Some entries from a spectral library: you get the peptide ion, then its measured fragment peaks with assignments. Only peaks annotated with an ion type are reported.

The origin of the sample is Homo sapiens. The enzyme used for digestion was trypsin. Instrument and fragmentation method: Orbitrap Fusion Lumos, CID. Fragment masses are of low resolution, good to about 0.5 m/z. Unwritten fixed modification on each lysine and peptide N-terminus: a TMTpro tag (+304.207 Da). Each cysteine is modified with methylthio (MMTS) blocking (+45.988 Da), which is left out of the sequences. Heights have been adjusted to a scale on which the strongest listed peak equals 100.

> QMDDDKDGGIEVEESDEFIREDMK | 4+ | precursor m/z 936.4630
433.14 6 b1
451.22 9 y1
582.34 27 y2
621.74 11 y7(2+)
679.29 19 b3
686.45 51 y8(2+)
728.95 75 b7(2+)
786.08 9 b9(2+)
787.49 14 y10(2+)
794.30 22 b4
906.96 21 b11(2+)
909.32 26 b5
910.33 8 b5 13C
916.56 11 y12(2+)
945.61 35 y19(3+)
983.95 24 y20(3+)
1021.36 12 b13(2+) or y14-H2O(2+)
1022.38 30 y21(3+)
1030.56 9 y14(2+)
1054.64 43 b22(3+) or y22-H2O(3+)
1085.70 17 b14(2+)
1104.15 13 y23(3+)
1144.21 100 y17(2+)
1186.74 42 b16(2+)
1201.71 9 y18(2+)
Certainty: secure